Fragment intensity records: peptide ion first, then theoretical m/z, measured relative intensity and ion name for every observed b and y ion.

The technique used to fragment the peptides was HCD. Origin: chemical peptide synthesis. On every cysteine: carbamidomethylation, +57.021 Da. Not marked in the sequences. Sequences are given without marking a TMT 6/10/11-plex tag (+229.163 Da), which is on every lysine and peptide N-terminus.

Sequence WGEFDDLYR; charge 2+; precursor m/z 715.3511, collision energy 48
175.119	100	y1
338.182	14	y2
416.250	16	b1
451.266	53	y3
473.271	11	b2
566.293	25	y4
602.314	33	b3
749.382	5	b4
828.389	2	y6
864.409	10	b5
979.436	20	b6

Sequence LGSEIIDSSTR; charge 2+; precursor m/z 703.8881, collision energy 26
175.119	13	y1
276.167	2	y2
343.254	17	b1
363.199	1	y3
400.276	4	b2
450.231	100	y4
487.308	4	b3
565.258	4	y5
616.350	13	b4
678.342	4	y6
729.434	14	b5
791.426	9	y7
842.518	9	b6
920.468	3	y8
957.545	81	b7
1007.500	3	y9
1044.578	4	b8
1064.522	21	y10
1131.609	5	b9
1232.657	6	b10

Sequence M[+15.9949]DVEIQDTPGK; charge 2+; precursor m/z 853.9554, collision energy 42
376.276	31	y1
377.206	3	b1
433.297	13	y2
492.233	10	b2
530.350	100	y3
591.301	3	b3
631.398	42	y4
720.344	5	b4
746.425	8	y5
833.428	1	b5
874.483	5	y6
987.567	3	y7
1116.610	1	y8
1215.678	1	y9

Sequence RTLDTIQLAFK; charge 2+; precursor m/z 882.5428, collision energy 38
376.276	63	y1
386.271	20	b1
487.319	4	b2
523.344	42	y2
529.314	15	b7++
585.856	6	b8++
594.381	32	y3
600.403	6	b3
621.374	5	b9++
707.465	15	y4
715.430	100	b4
816.478	6	b5
835.524	15	y5
929.562	5	b6
948.608	7	y6
1049.656	36	y7
1057.620	10	b7
1164.683	5	y8
1170.704	5	b8
1241.741	9	b9
1277.767	4	y9
1378.814	7	y10
1388.810	6	b10

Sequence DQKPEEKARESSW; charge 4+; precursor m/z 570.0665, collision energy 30
205.097	8	y1
292.129	5	y2
345.197	55	b1
415.760	5	b3++
514.975	3	b7+++
528.808	3	b5++
538.654	3	b8+++
546.804	5	y7++
593.329	5	b6++
611.325	5	y8++
645.023	100	y12+++
724.373	3	y10++

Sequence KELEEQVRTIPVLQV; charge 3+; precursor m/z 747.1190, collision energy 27
246.145	22	y2
555.350	11	y5
843.004	33	b10++
941.064	56	b12++
997.606	100	b13++
1061.635	11	b14++

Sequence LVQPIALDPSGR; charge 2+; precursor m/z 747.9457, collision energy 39
175.119	5	y1
232.140	1	y2
343.254	21	b1
416.225	100	y4
442.323	19	b2
570.381	23	b3
667.434	1	b4
715.373	1	y7
780.518	3	b5
851.555	3	b6
925.510	6	y9
964.639	1	b7
1053.569	1	y10
1079.666	8	b8
1152.637	2	y11